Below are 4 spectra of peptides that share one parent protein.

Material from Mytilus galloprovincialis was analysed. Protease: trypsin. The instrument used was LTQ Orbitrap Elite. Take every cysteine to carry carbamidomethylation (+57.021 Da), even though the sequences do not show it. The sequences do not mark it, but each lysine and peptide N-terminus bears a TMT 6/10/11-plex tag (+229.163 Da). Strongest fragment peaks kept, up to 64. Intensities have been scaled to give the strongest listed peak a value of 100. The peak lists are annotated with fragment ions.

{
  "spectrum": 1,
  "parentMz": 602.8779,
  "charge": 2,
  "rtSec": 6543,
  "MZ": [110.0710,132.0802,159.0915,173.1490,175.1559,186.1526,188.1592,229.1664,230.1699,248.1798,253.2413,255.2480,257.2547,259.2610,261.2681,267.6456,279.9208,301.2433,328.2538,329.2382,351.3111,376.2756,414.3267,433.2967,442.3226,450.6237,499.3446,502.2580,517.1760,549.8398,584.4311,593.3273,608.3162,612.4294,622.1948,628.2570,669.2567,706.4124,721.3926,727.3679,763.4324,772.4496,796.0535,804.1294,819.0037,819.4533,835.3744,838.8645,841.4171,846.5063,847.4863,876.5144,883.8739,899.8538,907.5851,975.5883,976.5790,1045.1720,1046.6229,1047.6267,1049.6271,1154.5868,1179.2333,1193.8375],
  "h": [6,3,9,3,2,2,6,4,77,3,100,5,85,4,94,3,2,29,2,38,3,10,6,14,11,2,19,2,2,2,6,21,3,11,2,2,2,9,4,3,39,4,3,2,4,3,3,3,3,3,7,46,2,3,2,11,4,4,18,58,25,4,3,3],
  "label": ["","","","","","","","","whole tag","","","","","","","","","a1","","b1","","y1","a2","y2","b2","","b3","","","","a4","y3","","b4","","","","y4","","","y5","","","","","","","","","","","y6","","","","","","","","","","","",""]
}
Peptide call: VIGLCGK [99%]

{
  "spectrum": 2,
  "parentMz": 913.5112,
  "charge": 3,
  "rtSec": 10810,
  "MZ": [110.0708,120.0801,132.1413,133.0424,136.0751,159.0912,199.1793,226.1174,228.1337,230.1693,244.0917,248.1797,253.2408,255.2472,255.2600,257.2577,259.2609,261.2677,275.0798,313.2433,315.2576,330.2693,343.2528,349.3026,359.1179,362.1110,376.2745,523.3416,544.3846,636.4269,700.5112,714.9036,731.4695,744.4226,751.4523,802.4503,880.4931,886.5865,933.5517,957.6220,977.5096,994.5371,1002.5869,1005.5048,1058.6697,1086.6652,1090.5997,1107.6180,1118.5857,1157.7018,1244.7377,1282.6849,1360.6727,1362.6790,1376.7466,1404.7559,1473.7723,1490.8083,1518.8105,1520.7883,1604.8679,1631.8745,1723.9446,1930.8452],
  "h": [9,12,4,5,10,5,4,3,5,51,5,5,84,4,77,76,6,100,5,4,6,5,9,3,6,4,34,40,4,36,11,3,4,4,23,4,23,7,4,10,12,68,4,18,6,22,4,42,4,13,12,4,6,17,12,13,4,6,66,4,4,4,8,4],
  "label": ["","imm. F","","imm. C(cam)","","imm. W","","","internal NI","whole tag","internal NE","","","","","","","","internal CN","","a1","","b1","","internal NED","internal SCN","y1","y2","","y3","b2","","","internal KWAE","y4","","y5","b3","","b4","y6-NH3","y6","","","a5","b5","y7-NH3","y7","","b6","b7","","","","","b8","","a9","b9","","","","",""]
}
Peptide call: LKWAEASCNIINEDLFK [99%]

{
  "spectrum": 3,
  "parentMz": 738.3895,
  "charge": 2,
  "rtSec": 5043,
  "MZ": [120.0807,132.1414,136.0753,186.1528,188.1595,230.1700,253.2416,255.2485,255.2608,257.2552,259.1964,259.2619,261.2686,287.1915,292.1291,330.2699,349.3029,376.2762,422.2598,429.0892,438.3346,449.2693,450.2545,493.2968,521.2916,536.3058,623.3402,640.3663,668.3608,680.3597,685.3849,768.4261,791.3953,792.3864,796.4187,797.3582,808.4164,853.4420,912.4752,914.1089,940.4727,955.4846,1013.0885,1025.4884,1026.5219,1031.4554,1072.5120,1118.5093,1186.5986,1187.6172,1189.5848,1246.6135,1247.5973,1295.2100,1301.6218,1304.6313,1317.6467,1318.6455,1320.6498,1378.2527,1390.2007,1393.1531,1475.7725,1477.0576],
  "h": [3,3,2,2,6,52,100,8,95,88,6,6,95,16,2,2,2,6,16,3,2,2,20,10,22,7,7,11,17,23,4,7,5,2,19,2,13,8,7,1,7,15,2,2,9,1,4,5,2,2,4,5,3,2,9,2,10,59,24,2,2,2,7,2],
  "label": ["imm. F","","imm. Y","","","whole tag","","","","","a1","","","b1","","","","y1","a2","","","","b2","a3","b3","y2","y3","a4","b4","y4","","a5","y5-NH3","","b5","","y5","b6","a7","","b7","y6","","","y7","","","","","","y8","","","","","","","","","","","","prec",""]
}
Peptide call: GYAFQGSCK [99%]

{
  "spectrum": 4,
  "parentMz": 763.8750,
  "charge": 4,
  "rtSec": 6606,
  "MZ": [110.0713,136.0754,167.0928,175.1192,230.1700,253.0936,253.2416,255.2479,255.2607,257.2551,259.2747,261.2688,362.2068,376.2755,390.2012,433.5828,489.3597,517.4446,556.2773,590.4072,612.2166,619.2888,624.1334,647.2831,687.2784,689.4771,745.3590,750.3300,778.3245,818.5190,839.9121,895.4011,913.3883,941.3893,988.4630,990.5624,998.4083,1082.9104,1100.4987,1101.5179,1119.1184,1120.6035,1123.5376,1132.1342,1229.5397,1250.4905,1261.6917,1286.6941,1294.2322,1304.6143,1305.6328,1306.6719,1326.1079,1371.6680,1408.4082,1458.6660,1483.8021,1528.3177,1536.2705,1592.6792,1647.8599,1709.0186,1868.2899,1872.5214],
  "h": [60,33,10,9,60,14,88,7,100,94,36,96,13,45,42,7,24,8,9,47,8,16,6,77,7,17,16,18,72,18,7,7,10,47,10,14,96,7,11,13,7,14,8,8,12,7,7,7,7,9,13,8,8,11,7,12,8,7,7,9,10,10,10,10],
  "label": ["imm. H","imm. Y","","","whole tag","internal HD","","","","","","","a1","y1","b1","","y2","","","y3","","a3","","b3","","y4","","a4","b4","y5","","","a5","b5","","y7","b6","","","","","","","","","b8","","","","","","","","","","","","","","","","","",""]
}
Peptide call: CPCMYGHDYYKEGDEVTIK [99%]

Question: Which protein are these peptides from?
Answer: SCO-spondin (MGAL_10B040589, A0A8B6DPQ0).